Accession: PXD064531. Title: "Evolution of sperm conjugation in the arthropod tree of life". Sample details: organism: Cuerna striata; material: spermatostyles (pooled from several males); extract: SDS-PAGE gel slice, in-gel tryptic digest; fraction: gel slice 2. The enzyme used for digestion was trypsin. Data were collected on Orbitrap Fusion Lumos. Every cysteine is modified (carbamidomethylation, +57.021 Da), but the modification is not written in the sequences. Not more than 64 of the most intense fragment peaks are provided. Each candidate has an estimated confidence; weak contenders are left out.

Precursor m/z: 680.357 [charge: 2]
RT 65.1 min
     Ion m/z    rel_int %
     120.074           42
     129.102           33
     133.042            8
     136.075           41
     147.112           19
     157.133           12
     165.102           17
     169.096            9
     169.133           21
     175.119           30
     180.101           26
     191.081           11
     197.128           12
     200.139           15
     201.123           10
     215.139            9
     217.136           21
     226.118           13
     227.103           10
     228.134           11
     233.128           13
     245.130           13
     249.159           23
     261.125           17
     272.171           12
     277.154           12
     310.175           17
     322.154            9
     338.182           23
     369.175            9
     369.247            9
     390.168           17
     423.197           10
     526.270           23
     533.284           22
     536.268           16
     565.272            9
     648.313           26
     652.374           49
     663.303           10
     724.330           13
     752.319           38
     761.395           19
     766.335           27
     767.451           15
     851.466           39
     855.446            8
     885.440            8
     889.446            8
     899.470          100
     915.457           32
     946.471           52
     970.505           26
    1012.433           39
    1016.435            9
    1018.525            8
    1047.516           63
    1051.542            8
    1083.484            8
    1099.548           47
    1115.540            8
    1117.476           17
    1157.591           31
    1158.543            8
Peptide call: LAQTGQLDLMNR, almost certain
Elemental formula: C56H98N18O19S | Calculated mass: 1358.6976 Da | Explained intensity: 20% | Cleavages seen: 7 of 11 | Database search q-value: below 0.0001 | Source protein: PROP1-like PPR domain-containing protein (g.39735, A0A1B6EW94) | Observed mass: 1358.699 Da | Order not shown by the fragments: L1-Q3, L9-N11
Fragment annotation: 157.133 (a2), 175.119 (y1), 533.284 (y4), 648.313 (y5), 761.395 (y6), 889.446 (y7), 946.471 (y8), 1047.516 (y9), 1157.591 (y10-H2O), 1158.543 (y10-NH3)
Probable second peptide in the scan: LM[Oxidation]EAPANIMTPR, charge 2, m/z 680.34; its peaks: 261.125 (b2), 272.171 (y2), 390.168 (b3), 899.470 (y8), 970.505 (y9), 1099.548 (y10)